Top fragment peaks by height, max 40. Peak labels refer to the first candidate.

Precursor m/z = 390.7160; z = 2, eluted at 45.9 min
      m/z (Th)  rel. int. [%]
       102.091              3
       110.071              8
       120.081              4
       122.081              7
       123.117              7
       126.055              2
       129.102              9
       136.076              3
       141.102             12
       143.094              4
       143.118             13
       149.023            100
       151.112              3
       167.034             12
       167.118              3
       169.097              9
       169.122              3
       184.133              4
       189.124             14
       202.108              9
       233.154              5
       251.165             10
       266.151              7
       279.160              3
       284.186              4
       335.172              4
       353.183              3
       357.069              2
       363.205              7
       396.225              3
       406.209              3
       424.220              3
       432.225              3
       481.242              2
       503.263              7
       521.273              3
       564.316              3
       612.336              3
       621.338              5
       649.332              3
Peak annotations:
ion	m/z
y2	189.124
y7	612.336
b2	169.097
b3	266.151
b4	353.183
b5	424.220
b6	521.273
b4-H2O	335.172
b5-H2O	406.209
b6-H2O	503.263
a2	141.102
a5	396.225
Match: APPSAPALG - more likely than not, 70%; or APPPASAGL - less likely, 10%; or APSPAPAGL - less likely, 5%
The fragments do not clearly separate these candidates.

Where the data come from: Sample organism: Homo sapiens. Tumor tissue or ascites cells lysed in detergent buffer, precleared on Protein A-Sepharose, HLA class I-peptide complexes immunoaffinity-enriched, peptides eluted with 1% TFA and C18 stage-tip purified; LC-MS/MS on Orbitrap Eclipse, searched against RNA-seq-derived noncoding database. The peptides were not produced by a protease digestion step. Fragmentation was carried out by HCD, with Orbitrap Eclipse as the instrument.